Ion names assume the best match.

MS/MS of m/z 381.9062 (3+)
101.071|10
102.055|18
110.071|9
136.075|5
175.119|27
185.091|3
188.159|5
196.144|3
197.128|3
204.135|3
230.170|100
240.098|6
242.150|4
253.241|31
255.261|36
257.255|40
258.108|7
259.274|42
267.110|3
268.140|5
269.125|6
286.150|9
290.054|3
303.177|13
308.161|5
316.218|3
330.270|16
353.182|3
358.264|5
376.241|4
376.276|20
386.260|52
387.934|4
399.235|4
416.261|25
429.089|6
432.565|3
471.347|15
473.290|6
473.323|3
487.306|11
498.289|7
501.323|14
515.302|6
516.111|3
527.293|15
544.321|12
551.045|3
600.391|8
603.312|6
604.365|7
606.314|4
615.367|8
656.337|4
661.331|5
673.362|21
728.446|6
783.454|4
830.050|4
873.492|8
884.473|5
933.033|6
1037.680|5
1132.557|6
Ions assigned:
* 175.119 = y1 +R
* 303.177 = y2 +Q
* 416.261 = y3 +L
* 544.321 = y4 +Q
* 673.362 = y5 +E
* 471.347 = b2 +IK(tmt)
* 600.391 = b3 +E
* 728.446 = b4 +Q
* 286.150 = y2-NH3
* 399.235 = y3-NH3
* 527.293 = y4-NH3
* 656.337 = y5-NH3
* 615.367 = K(tmt)EQ internal
* 101.071 = imm(Q)
* 102.055 = imm(E)
* 230.170 = intact tag
Best match: IK(tmt)EQLQR
Confidence in the match: very strong, 99%
Mods: a TMT 6/10/11-plex tag on K2
Chemical formula: C47[13C]4H91N14[15N]O14
Calculated monoisotopic mass: 1142.6974 Da
Error: -0.6 ppm
Bonds covered: 5 of 6
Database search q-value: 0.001
Protein match: Uncharacterized protein (MGAL_10B083560, A0A8B6CHE2)
Measured neutral mass: 1142.697 Da

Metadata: Material from Mytilus galloprovincialis was analysed. Recorded for this sample: run type: fraction series; material: gills; mixed conditions: control, solvent control (acetone) and TDCPP 10 µg/L at 7 and 28 days; extract: high pH reversed-phase peptide fraction; fraction: fraction 3. The sample was digested using trypsin. The experiment used LTQ Orbitrap Elite as its mass spectrometer.